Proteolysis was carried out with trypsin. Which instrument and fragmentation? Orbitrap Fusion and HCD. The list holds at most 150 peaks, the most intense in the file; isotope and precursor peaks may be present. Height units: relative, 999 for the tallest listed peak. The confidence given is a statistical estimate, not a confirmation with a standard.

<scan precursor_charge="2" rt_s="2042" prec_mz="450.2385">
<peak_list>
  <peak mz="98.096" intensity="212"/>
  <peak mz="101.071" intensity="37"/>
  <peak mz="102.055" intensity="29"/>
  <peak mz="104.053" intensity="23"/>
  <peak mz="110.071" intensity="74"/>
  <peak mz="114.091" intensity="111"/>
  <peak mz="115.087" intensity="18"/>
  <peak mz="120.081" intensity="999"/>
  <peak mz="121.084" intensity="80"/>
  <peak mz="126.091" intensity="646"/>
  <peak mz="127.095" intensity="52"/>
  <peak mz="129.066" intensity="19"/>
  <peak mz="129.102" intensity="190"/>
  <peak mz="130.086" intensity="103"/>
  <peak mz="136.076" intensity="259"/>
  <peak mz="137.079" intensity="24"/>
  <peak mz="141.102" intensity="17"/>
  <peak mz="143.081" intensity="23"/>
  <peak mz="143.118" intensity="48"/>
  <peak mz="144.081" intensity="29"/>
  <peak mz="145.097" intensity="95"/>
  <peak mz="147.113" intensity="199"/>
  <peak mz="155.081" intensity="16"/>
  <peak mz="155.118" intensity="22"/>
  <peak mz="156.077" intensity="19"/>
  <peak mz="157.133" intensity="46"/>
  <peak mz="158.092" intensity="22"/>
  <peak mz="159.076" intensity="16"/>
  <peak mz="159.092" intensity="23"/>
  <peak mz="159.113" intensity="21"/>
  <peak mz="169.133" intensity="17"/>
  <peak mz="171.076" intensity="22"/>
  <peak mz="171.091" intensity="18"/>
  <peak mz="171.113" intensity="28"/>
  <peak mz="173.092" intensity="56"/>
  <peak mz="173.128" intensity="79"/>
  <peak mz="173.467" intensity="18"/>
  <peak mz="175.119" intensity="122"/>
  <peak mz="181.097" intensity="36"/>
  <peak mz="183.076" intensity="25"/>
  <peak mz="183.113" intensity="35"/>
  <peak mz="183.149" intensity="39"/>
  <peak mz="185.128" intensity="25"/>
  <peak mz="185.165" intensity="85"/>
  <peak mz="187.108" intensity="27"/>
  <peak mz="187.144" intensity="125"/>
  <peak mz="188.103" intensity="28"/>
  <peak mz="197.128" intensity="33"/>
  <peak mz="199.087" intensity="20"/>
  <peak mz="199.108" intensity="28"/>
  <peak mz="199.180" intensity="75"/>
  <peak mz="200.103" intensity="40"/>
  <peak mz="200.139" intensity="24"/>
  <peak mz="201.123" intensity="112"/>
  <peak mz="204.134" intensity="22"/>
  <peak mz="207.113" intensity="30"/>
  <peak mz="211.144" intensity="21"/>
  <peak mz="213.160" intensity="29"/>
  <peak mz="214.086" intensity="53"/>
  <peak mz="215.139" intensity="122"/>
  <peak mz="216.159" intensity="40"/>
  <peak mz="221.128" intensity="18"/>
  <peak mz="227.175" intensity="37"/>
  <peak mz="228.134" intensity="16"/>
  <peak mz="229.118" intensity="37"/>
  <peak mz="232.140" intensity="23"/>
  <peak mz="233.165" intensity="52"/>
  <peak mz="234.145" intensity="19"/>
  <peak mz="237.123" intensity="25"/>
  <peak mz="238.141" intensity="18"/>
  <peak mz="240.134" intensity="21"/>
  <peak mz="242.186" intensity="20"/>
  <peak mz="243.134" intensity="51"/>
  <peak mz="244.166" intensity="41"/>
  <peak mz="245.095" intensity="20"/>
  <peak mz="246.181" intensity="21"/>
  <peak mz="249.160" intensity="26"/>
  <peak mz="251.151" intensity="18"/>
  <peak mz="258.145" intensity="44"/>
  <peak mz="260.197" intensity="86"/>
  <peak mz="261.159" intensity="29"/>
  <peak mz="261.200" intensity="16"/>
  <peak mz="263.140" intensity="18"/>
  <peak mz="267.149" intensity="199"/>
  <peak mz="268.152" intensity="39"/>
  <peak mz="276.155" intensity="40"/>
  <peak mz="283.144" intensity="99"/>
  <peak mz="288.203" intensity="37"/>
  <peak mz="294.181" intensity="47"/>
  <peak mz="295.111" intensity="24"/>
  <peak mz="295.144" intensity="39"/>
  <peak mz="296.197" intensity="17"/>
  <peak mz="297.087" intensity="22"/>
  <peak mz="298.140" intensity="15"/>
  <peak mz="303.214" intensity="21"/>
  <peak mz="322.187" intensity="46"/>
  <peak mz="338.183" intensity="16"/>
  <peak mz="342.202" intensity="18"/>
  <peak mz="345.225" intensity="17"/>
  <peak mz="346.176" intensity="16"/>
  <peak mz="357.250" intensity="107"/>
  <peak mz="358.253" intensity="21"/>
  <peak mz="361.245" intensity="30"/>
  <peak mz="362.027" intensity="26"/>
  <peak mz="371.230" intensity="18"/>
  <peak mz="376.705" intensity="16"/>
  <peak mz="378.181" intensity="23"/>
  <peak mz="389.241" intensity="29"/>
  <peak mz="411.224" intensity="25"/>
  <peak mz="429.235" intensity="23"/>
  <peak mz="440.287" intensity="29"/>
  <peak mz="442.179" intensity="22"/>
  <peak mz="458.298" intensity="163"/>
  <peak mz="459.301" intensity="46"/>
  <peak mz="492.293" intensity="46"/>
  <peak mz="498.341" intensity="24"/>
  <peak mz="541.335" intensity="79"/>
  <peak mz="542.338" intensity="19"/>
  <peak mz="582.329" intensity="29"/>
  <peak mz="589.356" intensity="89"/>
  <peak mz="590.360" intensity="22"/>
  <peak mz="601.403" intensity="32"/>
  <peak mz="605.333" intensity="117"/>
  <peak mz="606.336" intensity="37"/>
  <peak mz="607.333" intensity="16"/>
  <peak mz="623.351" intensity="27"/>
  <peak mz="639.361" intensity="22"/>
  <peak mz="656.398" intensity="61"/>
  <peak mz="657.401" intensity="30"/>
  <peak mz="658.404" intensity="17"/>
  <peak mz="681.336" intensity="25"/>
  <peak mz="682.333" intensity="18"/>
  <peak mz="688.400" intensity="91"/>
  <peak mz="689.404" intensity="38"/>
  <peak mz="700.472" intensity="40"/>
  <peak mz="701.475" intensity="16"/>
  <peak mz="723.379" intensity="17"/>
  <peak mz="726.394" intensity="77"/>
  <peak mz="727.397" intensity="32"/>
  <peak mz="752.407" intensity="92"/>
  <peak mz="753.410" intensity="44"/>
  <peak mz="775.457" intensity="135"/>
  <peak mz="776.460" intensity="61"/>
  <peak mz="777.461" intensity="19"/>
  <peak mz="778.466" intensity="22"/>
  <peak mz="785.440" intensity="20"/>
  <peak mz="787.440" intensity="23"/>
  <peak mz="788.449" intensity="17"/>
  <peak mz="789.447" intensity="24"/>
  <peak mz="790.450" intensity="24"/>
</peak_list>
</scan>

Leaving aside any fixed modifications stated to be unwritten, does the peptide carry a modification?
Yes. Mods: oxidation on M3.

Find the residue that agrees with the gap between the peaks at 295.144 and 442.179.
A gap of 147.035 fits methionine (M) with oxidation, residue mass 147.035.

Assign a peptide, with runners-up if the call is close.
FFM(+15.99)PTLK
Confidence: high

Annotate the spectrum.
147.113 y1
260.197 y2
361.245 y3
458.298 y4
605.333 y5
752.407 y6
376.705 y6^2
295.144 b2
442.179 b3
129.102 y1-H2O
130.086 y1-NH3
242.186 y2-H2O
440.287 y4-H2O
541.335 y5-CH4SO
688.400 y6-CH4SO
378.181 b3-CH4SO
267.149 a2
104.053 M immonium
120.081 F immonium
121.084 F immonium+i
261.200 y2+i
268.152 a2+i
459.301 y4+i
542.338 y5-CH4SO+i
606.336 y5+i
689.404 y6-CH4SO+i
753.410 y6+i

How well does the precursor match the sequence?
Computed m/z 450.2384, giving +0.2 ppm error.